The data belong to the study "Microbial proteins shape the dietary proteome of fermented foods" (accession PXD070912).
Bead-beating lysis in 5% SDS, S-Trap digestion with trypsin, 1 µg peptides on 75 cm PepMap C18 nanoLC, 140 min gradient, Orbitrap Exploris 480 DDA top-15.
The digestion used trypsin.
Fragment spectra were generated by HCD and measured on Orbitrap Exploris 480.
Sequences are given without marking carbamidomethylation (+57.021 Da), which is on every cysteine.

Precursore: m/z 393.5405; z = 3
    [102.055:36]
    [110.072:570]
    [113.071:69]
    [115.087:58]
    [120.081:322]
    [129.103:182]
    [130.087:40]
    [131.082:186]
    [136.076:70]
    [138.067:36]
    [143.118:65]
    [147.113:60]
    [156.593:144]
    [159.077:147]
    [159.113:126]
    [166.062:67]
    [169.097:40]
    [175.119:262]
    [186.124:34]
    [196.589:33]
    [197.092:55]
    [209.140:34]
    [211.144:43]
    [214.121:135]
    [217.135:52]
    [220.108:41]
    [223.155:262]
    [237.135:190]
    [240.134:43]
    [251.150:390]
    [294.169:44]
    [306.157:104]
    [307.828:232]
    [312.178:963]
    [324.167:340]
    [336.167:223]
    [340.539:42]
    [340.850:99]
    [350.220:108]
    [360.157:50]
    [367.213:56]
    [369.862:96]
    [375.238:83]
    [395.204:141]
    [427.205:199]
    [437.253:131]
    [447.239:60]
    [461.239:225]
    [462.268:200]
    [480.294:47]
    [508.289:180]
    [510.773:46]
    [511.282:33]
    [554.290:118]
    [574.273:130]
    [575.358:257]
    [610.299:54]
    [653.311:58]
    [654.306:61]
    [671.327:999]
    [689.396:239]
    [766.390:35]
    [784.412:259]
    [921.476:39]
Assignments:
* 175.12 = y1
* 312.18 = y2
* 156.59 = y2^2+
* 427.21 = y3
* 574.27 = y4
* 671.33 = y5
* 336.17 = y5^2+
* 784.41 = y6
* 921.48 = y7
* 461.24 = y7^2+
* 307.83 = y7^3+
* 510.77 = y8^2+
* 340.85 = y8^3+
* 554.29 = y9^2+
* 369.86 = y9^3+
* 159.08 = b2
* 395.20 = b4
* 508.29 = b5
* 653.31 = y5-H2O
* 654.31 = y5-NH3
* 240.13 = b3-H2O
* 294.17 = b6-H2O^2+
* 131.08 = a2
* 480.29 = a5
* 209.14 = int. VH-CO
* 211.14 = int. LP
* 223.16 = int. HL-CO
* 237.14 = int. VH
* 251.15 = int. HL
* 306.16 = int. SVH-H2O
* 324.17 = int. SVH
* 350.22 = int. VHL
* 360.16 = int. PFD
* 437.25 = int. SVHL
* 110.07 = imm H
* 120.08 = imm F
Call: ASVHLPFDHR
Assignment confidence: 99%
Monoisotopic mass: 1177.5992 Da | Cleavages seen: 9 of 9 | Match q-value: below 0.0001 | Precursor neutral mass: 1177.600 Da | Order taken from the database: none